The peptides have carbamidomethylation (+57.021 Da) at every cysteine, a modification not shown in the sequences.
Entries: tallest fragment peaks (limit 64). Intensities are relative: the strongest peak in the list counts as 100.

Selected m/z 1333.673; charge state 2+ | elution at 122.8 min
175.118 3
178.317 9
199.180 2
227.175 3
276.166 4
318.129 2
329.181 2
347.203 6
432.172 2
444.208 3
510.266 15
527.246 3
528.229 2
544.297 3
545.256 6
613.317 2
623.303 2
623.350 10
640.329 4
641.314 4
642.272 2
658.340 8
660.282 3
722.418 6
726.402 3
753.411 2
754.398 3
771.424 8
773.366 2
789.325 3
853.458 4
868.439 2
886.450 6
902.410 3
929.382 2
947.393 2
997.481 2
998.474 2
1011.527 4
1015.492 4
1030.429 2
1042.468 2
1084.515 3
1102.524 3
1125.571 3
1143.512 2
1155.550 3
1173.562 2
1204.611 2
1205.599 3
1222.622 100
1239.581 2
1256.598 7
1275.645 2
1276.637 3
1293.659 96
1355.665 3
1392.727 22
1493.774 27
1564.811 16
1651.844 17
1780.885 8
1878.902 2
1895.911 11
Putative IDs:
- ILTDTNLDESATVAPNGTMVIYATR - high, 99%
Mods: none; Formula: C114H188N30O41S; Calculated mass: 2665.3269 Da; Intensity explained: 89%; Backbone bonds with an ion: 20 of 24; Measured neutral mass: 2665.331 Da; Stretches of unproven order: T3-T5, G17-T18
Peak assignments:
175.118 3 y1
178.317 9 unknown
199.180 2 a2
227.175 3 b2
276.166 4 y2
318.129 2 int TDT
329.181 2 int TNL
347.203 6 y3
432.172 2 int TDTN
444.208 3 int DTNL
510.266 15 y4
527.246 3 unknown
528.229 2 unknown
544.297 3 b5
545.256 6 unknown
613.317 2 unknown
623.303 2 unknown
623.350 10 y5
640.329 4 b6-H2O
641.314 4 b6-NH3
642.272 2 unknown
658.340 8 b6
660.282 3 unknown
722.418 6 y6
726.402 3 unknown
753.411 2 b7-H2O
754.398 3 b7-NH3
771.424 8 b7
773.366 2 unknown
789.325 3 unknown
853.458 4 y7
868.439 2 b8-H2O
886.450 6 b8
902.410 3 unknown
929.382 2 unknown
947.393 2 unknown
997.481 2 b9-H2O
998.474 2 b9-NH3
1011.527 4 y9
1015.492 4 b9
1030.429 2 unknown
1042.468 2 unknown
1084.515 3 b10-H2O
1102.524 3 b10
1125.571 3 y10
1143.512 2 unknown
1155.550 3 b11-H2O
1173.562 2 b11
1204.611 2 y11-H2O
1205.599 3 y11-NH3
1222.622 100 y11
1239.581 2 unknown
1256.598 7 b12-H2O
1275.645 2 y12-H2O
1276.637 3 y12-NH3
1293.659 96 y12
1355.665 3 b13-H2O
1392.727 22 y13
1493.774 27 y14
1564.811 16 y15
1651.844 17 y16
1780.885 8 y17
1878.902 2 y18-NH3
1895.911 11 y18

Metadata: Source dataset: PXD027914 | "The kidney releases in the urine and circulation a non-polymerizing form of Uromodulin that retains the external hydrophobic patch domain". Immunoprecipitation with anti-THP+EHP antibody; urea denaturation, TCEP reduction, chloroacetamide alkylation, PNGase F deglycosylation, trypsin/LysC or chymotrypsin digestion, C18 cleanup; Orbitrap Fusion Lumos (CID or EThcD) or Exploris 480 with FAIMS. Conditions of this sample: organism: Homo sapiens; method: Orbitrap Fusion Lumos, trypsin digest, EThcD. Protease: trypsin. Frag. method: HCD.